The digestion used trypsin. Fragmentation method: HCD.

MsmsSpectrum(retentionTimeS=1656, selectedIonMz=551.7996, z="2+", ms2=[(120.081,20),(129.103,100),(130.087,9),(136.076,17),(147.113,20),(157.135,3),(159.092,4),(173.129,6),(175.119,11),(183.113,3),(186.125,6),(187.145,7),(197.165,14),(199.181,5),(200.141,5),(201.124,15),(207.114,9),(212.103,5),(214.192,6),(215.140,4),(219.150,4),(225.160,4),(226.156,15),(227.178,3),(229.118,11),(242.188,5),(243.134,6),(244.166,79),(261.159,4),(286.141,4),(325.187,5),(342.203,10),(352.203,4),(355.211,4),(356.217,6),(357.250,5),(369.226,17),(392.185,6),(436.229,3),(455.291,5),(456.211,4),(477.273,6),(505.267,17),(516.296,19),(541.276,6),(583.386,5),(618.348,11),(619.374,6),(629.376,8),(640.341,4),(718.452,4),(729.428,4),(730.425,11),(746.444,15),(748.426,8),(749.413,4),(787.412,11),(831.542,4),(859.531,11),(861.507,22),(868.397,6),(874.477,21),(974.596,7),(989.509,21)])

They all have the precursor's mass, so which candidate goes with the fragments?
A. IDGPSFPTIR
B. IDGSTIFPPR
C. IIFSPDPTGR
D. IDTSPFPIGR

The answer is IDGSTIFPPR, option B.

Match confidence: 99%
Ion assignments: Imm-F at 120.081, y1 at 175.119, a2 at 201.124, b2 at 229.118, b3 at 286.141, y3-17 at 352.203, y3 at 369.226, b5-18 at 456.211, y4 at 516.296, y5 at 629.376, y6 at 730.425, y8 at 874.477, y9 at 989.509
Probably mixed in: KIIEVYIPK (2+, m/z 551.85): y1 at 147.113, b2 at 242.188, y2 at 244.166, y3 at 357.250, b5 at 583.386, b6 at 746.444, y6 at 748.426, b7 at 859.531, y7 at 861.507, y8 at 974.596